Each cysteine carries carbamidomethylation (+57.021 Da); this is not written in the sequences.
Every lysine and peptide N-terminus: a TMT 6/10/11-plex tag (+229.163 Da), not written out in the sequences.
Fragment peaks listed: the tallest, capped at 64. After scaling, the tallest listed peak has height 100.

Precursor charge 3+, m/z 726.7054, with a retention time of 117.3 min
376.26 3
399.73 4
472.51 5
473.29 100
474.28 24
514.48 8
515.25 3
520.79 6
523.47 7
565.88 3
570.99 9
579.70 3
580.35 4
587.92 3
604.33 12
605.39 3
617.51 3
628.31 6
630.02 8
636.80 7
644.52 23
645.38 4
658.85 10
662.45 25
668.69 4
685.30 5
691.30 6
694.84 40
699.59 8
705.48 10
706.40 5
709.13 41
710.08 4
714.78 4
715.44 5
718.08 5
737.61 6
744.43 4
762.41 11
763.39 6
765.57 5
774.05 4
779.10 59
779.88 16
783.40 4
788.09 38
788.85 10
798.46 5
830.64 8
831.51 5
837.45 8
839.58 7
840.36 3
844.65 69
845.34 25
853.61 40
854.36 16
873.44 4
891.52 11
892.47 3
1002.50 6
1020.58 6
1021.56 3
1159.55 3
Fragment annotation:
y1+: 376.26
y2+: 473.29
b8-H2O++: 570.99
y3+: 604.33
y3+ 13C: 605.39
b9++: 644.52
y4+: 705.48
y4+ 13C: 706.40
b10++: 709.13
y5-H2O+: 744.43
y5+: 762.41
y5+ 13C: 763.39
b12-H2O++: 779.10
b12++: 788.09
b13++: 853.61
y6-H2O+: 873.44
y6+: 891.52
y6+ 13C: 892.47
y7-H2O+: 1002.50
y7+: 1020.58
y7+ 13C: 1021.56
Peptide call: LMHM[Oxidation]ADTIEEGTMPK
Confidence: very likely, 85%
Other contenders: LM[Oxidation]HMADTIEEGTMPK - long shot, 10%
The fragments leave the site open.
Elemental formula: C87[13C]8H158N20[15N]2O29S3
Monoisotopic mass: 2177.0936 Da
Error: +0.3 ppm
Matched intensity: 49%
Species: Mus musculus
Neutral mass: 2177.094 Da

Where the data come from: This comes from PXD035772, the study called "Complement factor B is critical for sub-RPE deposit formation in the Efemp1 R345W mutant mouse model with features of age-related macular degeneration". Taxon: Mus musculus. Digestion enzyme: trypsin. Acquisition details: instrument Orbitrap Fusion Lumos, fragmentation CID. MS2 resolution: low (0.5 m/z tolerance).